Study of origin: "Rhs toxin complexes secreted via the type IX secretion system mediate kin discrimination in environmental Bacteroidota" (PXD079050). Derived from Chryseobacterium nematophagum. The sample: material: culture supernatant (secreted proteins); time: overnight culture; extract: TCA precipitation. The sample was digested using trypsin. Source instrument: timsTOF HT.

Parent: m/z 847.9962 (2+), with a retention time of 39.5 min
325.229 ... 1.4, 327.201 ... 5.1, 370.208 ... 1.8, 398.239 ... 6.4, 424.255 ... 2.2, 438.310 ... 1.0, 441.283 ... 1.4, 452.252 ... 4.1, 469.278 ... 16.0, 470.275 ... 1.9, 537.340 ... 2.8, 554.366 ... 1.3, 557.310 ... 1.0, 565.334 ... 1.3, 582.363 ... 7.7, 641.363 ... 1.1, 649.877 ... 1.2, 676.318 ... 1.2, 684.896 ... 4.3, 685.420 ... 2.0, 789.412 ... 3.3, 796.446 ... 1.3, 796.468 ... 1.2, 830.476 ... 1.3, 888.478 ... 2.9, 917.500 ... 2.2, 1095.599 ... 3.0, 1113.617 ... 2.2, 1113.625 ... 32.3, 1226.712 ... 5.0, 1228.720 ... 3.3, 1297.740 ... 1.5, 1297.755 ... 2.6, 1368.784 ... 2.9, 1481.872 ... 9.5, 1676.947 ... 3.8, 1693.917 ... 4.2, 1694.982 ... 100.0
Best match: NVIAAIPVKLETQNGK (prob. 99%)
Modifications: none
Molecular formula: C75H131N21O23
Calculated mass: 1693.9727 Da
Precursor error: +3.1 ppm
Intensity explained: 85%
Cleavages seen: 8 of 15
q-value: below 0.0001
Residues the ladder does not order: N1-V2, P7-V8, E11-K16
Annotation: 676.318 -> y6 | 789.412 -> y7 | 917.500 -> y8 | 1113.625 -> y10 | 557.310 -> y10++ | 1226.712 -> y11 | 1297.740 -> y12 | 1368.784 -> y13 | 684.896 -> y13++ | 1481.872 -> y14 | 327.201 -> b3 | 398.239 -> b4 | 469.278 -> b5 | 582.363 -> b6 | 1095.599 -> y10-H2O | 452.252 -> b5-NH3 | 565.334 -> b6-NH3 | 441.283 -> a5 | 554.366 -> a6 | 1694.982 -> precursor | 438.310 -> internal IPVK